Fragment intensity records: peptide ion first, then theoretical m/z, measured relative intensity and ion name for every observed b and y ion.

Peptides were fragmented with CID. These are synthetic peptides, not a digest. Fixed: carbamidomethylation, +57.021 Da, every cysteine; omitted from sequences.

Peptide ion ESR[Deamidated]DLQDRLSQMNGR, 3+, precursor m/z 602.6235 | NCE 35
232.140 70 y2+
303.145 60 y5++
346.183 420 y3+
346.661 130 y6++
403.203 140 y7++
423.185 30 b7++
477.224 529 y4+
481.253 10 y8++
489.194 10 b4+
501.236 280 b8++
557.778 569 b9++
605.282 10 y5+
659.338 30 y11++
665.323 190 b11++
692.314 999 y6+
730.337 150 b6+
787.865 70 b13++
795.394 30 y13++
805.398 260 y7+
816.376 40 b14++
845.364 20 b7+
1001.465 70 b8+
1114.549 70 b9+
1201.581 10 b10+

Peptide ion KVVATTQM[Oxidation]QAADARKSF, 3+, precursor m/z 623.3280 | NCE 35
228.171 20 b2+
304.679 60 y5++
327.239 20 b3+
381.213 20 y3+
398.276 40 b4+
433.230 20 y8++
438.236 20 b8++
497.259 30 y9++
499.324 30 b5+
502.266 20 b9++
537.314 30 y4+
570.777 50 y10++
573.303 30 b11++
600.372 60 b6+
608.352 80 y5+
634.806 20 y11++
666.335 10 b13++
685.330 60 y12++
723.378 50 y6+
728.430 30 b7+
735.854 180 y13++
744.385 10 b14++
771.372 310 y14++
794.416 80 y7+
820.907 999 y15++
865.453 50 y8+
870.441 719 y16++
875.466 30 b8+
993.511 20 y9+
1260.625 10 b12+

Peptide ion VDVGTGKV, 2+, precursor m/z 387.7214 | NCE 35
118.086 40 y1+
215.103 549 b2+
280.674 70 y6++
303.203 100 y3+
314.171 260 b3+
329.182 60 b7++
371.193 50 b4+
404.250 100 y4+
461.272 689 y5+
472.240 60 b5+
529.262 20 b6+
560.340 999 y6+
657.357 250 b7+
675.367 150 y7+

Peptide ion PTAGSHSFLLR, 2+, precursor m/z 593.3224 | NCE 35
175.119 50 y1+
199.108 70 b2+
270.145 30 b3+
276.132 20 b6++
288.203 70 y2+
327.166 60 b4+
386.727 100 y6++
401.287 120 y3+
414.198 50 b5+
430.243 40 y7++
449.725 20 b9++
458.754 100 y8++
494.272 999 y9++
506.267 20 b10++
544.796 649 y10++
548.355 180 y4+
551.257 210 b6+
635.388 350 y5+
638.289 40 b7+
772.446 390 y6+
785.358 80 b8+
859.478 150 y7+
898.442 80 b9+
916.500 330 y8+
987.537 400 y9+
1011.526 140 b10+
1088.585 80 y10+

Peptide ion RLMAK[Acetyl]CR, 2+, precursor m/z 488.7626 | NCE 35
175.119 230 y1+
236.639 10 b4++
270.192 70 b2+
288.650 20 y4++
321.691 90 b5++
335.150 80 y2+
354.170 40 y5++
401.233 280 b3+
401.707 140 b6++
410.712 40 y6++
472.270 500 b4+
505.255 80 y3+
576.292 310 y4+
642.376 899 b5+
707.333 679 y5+
802.406 490 b6+
820.417 999 y6+

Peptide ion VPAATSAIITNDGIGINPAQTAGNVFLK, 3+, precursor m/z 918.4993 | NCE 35
260.197 18 y2+
310.692 73 y5++
339.203 36 b4+
374.721 18 y7++
407.265 291 y3+
425.245 36 y8++
440.250 36 b5+
489.274 54 y9++
506.334 145 y4+
527.282 36 b6+
573.319 363 y11++
598.320 54 b7+
620.377 164 y5+
630.341 527 y12++
677.398 454 y6+
686.883 218 y13++
711.404 200 b8+
715.394 327 y14++
748.435 527 y7+
771.936 200 y15++
800.446 145 y16++
824.488 218 b9+
849.483 581 y8+
857.960 200 y17++
925.535 18 b10+
965.505 109 y19++
977.541 254 y9+
1022.047 127 y20++
1039.578 164 b11+
1048.579 164 y10+
1078.589 73 y21++
1114.108 145 y22++
1145.631 999 y11+
1154.605 73 b12+
1157.624 127 y23++
1208.148 54 y24++
1211.627 164 b13+
1243.666 109 y25++
1259.674 872 y12+
1324.711 218 b14+
1327.711 36 y27++
1372.758 54 y13+
1381.732 145 b15+
1429.780 218 y14+
1494.816 145 b16+
1608.859 109 b17+

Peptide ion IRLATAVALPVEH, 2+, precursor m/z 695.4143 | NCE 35
285.119 70 y2+
363.237 10 b7++
384.188 20 y3+
398.756 30 b8++
454.314 20 b4+
455.298 30 b9++
481.241 480 y4+
503.824 20 b10++
555.361 10 b5+
594.325 100 y5+
626.398 50 b6+
638.872 10 y12++
665.362 90 y6+
725.467 100 b7+
764.430 20 y7+
796.504 190 b8+
909.588 999 b9+
936.515 10 y9+
1006.641 10 b10+
1007.552 10 y10+
1105.709 230 b11+
1120.636 10 y11+
1234.752 420 b12+

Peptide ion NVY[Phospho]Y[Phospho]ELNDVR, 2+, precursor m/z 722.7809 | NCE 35
214.119 60 b2+
274.187 180 y2+
308.674 20 y5++
373.196 60 y6++
389.214 150 y3+
457.148 140 b3+
503.257 200 y4+
616.341 380 y5+
665.759 420 y9++
700.178 999 b4+
745.384 70 y6+
829.221 180 b5+
942.305 130 b6+
988.414 320 y7+
1056.348 80 b7+
1171.375 110 b8+
1231.443 599 y8+
1270.443 90 b9+